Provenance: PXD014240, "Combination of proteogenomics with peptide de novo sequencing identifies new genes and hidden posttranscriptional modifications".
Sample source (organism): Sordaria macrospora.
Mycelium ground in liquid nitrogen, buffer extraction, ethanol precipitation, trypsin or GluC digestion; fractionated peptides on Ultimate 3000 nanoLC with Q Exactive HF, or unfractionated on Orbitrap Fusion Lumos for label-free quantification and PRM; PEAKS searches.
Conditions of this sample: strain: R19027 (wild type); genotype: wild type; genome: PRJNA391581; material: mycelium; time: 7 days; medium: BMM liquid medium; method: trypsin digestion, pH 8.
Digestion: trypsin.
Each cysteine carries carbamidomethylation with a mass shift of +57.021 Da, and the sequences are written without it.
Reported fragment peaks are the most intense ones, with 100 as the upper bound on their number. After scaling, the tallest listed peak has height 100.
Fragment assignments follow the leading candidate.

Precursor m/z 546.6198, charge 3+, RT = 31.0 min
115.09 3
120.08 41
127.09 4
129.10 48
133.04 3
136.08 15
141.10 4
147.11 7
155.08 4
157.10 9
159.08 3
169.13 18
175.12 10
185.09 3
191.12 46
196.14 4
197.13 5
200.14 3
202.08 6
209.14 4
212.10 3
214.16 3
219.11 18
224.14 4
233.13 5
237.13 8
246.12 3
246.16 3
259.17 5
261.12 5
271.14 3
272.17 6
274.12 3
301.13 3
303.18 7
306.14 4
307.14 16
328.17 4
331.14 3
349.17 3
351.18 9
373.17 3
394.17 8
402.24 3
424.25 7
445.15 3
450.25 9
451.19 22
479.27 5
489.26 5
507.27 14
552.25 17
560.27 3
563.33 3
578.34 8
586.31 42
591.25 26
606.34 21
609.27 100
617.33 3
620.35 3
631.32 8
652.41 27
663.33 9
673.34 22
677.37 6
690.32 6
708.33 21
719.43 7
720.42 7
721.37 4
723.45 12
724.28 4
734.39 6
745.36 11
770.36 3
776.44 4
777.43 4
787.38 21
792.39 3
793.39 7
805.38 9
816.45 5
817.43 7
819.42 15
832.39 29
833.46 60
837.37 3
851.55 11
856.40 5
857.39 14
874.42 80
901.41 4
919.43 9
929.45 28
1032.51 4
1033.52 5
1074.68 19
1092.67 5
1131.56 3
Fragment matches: [(147.11, "y1 +K"), (307.14, "y2 +C"), (394.17, "y3 +S"), (451.19, "y4 +G"), (552.25, "y5 +T"), (609.27, "y6 +G"), (708.33, "y7 +V"), (919.43, "y10 +GGP"), (1032.51, "y11 +I"), (157.10, "b2 +GV"), (271.14, "b3 +N"), (507.27, "b5 +VH"), (606.34, "b6 +V"), (719.43, "b7 +I"), (776.44, "b8 +G"), (833.46, "b9 +G"), (591.25, "y6-H2O"), (690.32, "y7-H2O"), (787.38, "y8-H2O"), (901.41, "y10-H2O"), (129.10, "a2"), (479.27, "a5"), (578.34, "a6"), (212.10, "int. GGP"), (351.18, "int. NVH"), (450.25, "int. VNVH"), (133.04, "immonium C(cam)")]
Top hit: GVNVHVIGGPVGTGSCK
Confidence in the match: firm, 99%
Modifications: only the fixed ones | Theoretical neutral mass: 1636.8355 Da | Precursor mass error: +1.2 ppm | Matched intensity: 40% | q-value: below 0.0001 | Organism: Sordaria macrospora
Likely co-fragmented peptide: AFSNSPWGAR, 2+, precursor 546.77. Ions: y1 175.12, b2 219.11, y2 246.16, y3 303.18, b3 306.14, y5 586.31, y6 673.34, y8 874.42